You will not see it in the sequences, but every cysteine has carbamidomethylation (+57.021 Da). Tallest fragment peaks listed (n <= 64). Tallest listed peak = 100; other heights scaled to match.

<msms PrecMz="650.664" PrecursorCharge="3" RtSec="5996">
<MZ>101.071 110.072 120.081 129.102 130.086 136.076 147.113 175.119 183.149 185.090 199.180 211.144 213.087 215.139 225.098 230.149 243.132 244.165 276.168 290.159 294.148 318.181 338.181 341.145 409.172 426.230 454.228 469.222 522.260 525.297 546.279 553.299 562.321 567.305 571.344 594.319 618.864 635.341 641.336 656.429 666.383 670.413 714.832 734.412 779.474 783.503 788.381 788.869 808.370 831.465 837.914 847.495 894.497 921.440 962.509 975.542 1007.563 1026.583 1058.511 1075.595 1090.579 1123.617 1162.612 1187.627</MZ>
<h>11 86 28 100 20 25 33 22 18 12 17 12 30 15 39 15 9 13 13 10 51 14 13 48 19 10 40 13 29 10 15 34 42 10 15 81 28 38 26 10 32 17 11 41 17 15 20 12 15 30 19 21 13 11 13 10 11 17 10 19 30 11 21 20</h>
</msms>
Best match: FKVFANGQHLFDFSHR
Posterior probability: 99%
Formula: C92H128N26O22
Calculated mass: 1948.9696 Da
Explained intensity: 17%
Cleavages seen: 8 of 15
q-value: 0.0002
From protein: Galectin-4 (Lgals4, Q8K419)
Residues: 288-303
Species: Mus musculus
Order not fixed by the main ion series: F1-K2, A5-Q8, F11-D12, F13-H15
Assignments: 101.071 is imm Q; 110.072 is imm H; 120.081 is imm F; 175.119 is y1; 276.168 is b2; 546.279 is y4; 714.832 is y12²⁺; 788.381 is y13²⁺; 808.370 is y6; 837.914 is y14²⁺; 921.440 is y7; 1058.511 is y8
Probable second peptide in the scan: IPDQLVILDM(ox)K (2+, m/z 650.86): 147.113 is y1; 211.144 is b2; 294.148 is y2; 409.172 is y3; 454.228 is b4; 522.260 is y4; 635.341 is y5; 666.383 is b6; 734.412 is y6; 847.495 is y7; 1090.579 is y9; 1187.627 is y10

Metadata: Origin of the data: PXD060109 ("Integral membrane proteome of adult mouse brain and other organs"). Sample species: Mus musculus. Sample conditions: genotype: wild type; material: intestine; extract: integral membrane fraction (carbonate-extracted); time: adult. Peptides were generated by digestion with trypsin.